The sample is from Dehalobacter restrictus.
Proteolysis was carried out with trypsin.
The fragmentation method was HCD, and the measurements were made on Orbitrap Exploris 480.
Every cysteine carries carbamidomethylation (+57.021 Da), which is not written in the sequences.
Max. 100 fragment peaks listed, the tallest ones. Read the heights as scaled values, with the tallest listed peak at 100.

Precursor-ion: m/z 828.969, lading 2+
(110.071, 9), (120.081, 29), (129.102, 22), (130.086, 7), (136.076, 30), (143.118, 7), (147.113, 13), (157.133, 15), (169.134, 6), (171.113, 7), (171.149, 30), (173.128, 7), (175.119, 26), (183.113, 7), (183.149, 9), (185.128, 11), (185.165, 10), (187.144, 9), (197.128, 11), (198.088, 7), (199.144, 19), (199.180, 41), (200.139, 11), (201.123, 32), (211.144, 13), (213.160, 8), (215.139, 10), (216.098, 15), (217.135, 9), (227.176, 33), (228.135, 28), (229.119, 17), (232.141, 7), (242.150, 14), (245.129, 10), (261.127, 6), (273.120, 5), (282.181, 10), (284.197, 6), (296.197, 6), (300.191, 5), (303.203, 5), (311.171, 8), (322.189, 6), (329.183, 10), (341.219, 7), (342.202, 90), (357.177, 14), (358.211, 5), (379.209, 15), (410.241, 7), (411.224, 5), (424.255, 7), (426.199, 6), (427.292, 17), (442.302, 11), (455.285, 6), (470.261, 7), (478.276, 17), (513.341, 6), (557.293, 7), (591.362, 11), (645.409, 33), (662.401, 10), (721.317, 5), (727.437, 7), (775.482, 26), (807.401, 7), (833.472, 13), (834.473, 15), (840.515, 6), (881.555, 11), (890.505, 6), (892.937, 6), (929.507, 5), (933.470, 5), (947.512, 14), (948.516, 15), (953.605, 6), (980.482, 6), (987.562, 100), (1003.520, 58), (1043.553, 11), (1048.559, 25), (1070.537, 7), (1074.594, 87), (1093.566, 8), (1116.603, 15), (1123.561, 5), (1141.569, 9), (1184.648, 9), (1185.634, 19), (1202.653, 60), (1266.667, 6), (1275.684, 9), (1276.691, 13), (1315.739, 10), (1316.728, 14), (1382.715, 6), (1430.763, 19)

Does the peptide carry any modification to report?
The answer is no.

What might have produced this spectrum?
- LLDIQSPDLAIVFGR: 99%

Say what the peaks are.
987.562 = y9, 342.202 = b3, 1074.594 = y10, 1202.653 = y11, 199.180 = a2, 227.176 = b2, 201.123 = internal LD-CO, 120.081 = F immonium, 175.119 = y1, 775.482 = y7, 1048.559 = b10-H2O, 1185.634 = y11-NH3, 1430.763 = y13, 478.276 = y4, 427.292 = a4, 229.119 = internal LD, 157.133 = internal LA-CO, 216.098 = internal QS, 379.209 = y3, 357.177 = internal DIQ, 242.150 = internal IQ, 591.362 = y5, 185.128 = internal LA, 329.183 = internal IQS, 1315.739 = y12, 185.165 = internal IV-CO, 662.401 = y6, 1184.648 = y11-H2O, 311.171 = internal IQS-H2O, 213.160 = internal IV, 232.141 = y2, 198.088 = internal QS-H2O, 470.261 = internal LDIQ, 890.505 = y8, 284.197 = internal AIV, 455.285 = b4